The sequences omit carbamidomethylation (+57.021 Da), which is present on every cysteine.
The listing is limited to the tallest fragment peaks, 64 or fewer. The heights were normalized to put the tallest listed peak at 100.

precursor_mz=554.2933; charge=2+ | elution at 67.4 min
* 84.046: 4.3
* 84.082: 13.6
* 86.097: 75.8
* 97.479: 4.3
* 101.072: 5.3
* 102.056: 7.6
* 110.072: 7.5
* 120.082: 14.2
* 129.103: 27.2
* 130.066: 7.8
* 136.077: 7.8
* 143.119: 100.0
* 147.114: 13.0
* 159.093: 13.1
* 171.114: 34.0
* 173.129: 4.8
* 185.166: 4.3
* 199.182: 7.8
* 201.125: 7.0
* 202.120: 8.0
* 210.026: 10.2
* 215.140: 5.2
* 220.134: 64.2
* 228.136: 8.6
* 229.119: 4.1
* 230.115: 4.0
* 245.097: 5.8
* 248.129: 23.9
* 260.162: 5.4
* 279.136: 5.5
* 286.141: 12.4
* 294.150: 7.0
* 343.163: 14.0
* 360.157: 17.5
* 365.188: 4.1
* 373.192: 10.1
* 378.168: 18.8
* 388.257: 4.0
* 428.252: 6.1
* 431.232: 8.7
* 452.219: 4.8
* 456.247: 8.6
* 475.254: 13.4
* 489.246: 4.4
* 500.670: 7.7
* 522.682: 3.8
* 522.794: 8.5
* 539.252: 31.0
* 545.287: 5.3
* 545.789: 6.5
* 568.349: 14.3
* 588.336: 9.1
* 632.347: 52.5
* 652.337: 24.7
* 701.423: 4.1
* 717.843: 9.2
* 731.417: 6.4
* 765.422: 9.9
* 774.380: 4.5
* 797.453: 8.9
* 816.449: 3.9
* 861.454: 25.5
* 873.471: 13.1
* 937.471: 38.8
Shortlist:
- GIGDLISSAM[Oxidation]K 99%
Modified residues: oxidation on M10
Formula: C46H82N12O17S
Precursor error: +7.1 ppm
Bond coverage: 9 of 10
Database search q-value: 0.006
Precursor neutral mass: 1106.572 Da
Order not fixed by the main ion series: G1-I2
Peak assignments: 147.11 [y1]; 294.15 [y2]; 365.19 [y3]; 452.22 [y4]; 539.25 [y5]; 652.34 [y6]; 765.42 [y7]; 937.47 [y9]; 171.11 [b2]; 228.14 [b3]; 343.16 [b4]; 456.25 [b5]; 129.10 [y1-18]; 475.25 [y5-64]; 588.34 [y6-64]; 701.42 [y7-64]; 816.45 [y8-64]; 873.47 [y9-64]; 143.12 [a2]; 428.25 [a5]; 545.29 [precursor-18^2+]; 173.13 [internal IS-28]; 201.13 [internal IS]; 229.12 [internal DL]; 286.14 [internal IGD]; 84.08 [immonium K-17]; 86.10 [immonium L/I]; 545.79 [precursor-18^2+ isotope]

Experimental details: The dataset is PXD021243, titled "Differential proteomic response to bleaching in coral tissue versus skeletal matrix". Sample details: organism: Montipora capitata; material: skeletal matrix; treatment: non-bleached. Proteolysis: trypsin. Recorded with HCD fragmentation (instrument: Q Exactive).